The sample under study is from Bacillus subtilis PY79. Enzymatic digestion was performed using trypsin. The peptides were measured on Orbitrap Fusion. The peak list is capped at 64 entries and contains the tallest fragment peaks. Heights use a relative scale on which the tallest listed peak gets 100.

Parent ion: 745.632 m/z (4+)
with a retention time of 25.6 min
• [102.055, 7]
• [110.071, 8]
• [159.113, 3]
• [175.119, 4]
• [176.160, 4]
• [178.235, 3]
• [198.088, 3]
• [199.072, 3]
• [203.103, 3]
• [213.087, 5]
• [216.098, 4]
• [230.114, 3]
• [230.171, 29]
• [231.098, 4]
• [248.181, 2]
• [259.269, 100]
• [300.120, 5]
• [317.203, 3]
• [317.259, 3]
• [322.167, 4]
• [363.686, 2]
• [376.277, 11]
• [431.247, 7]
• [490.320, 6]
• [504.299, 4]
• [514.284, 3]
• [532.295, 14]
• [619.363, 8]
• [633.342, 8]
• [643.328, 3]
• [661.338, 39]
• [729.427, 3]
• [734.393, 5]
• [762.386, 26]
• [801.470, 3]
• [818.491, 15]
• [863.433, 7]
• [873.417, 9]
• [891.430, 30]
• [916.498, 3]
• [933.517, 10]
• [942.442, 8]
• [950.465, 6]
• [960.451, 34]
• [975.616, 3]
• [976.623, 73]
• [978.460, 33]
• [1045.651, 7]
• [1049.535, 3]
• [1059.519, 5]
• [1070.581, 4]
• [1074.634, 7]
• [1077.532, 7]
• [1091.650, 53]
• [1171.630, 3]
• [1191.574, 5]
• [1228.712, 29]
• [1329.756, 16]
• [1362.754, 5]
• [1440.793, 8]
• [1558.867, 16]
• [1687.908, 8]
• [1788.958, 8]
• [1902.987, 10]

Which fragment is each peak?
m/z 376.277: y1
m/z 490.320: y2
m/z 619.363: y3
m/z 976.623: y4
m/z 1091.650: y5
m/z 1228.712: y6
m/z 1329.756: y7
m/z 1558.867: y9
m/z 1687.908: y10
m/z 1788.958: y11
m/z 1902.987: y12
m/z 317.203: b1
m/z 431.247: b2
m/z 532.295: b3
m/z 661.338: b4
m/z 762.386: b5
m/z 891.430: b6
m/z 978.460: b7
m/z 1077.532: b8
m/z 1191.574: b9
m/z 1074.634: y5-NH3
m/z 1440.793: y8-NH3
m/z 514.284: b3-H2O
m/z 643.328: b4-H2O
m/z 873.417: b6-H2O
m/z 960.451: b7-H2O
m/z 1059.519: b8-H2O
m/z 504.299: a3
m/z 633.342: a4
m/z 734.393: a5
m/z 863.433: a6
m/z 950.465: a7
m/z 1049.535: a8
m/z 198.088: int. NT-H2O
m/z 203.103: int. TE-CO
m/z 213.087: int. TE-H2O
m/z 216.098: int. NT
m/z 230.114: int. TQ
m/z 231.098: int. TE
m/z 102.055: immonium E
m/z 110.071: immonium H
m/z 230.171: whole tag

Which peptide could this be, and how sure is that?
[+229.1629]-SNTETESVNTETQTHN[+0.9840]K[+229.1629]ENK[+229.1629]
P(correct): 0.99
Close rivals: none found

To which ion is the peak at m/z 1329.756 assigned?
m/z 1329.756 is identified as y7, representing the last 7 residues (THNKENK), charge 1+.

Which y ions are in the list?
y1, y2, y3, y4, y5, y6, y7, y9, y10, y11 and y12.

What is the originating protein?
Uncharacterized protein YozQ (yozQ, Q7WY68), residues 31 to 50.

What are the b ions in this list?
b1, b2, b3, b4, b5, b6, b7, b8 and b9.